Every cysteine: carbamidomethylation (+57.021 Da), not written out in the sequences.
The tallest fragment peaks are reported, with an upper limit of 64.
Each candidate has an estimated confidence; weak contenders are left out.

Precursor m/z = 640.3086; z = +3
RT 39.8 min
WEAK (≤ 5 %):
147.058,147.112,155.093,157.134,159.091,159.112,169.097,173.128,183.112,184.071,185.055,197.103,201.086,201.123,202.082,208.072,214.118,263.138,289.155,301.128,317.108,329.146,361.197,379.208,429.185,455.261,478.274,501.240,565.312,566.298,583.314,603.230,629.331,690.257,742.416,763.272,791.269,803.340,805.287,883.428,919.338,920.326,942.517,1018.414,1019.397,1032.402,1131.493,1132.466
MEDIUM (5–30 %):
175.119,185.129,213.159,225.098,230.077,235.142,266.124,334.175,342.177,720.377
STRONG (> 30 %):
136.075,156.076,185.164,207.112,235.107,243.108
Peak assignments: nothing assigned
Sequences that fit: none found

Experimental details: Proteins were subjected to digestion with trypsin. The experiment used HCD for fragmentation.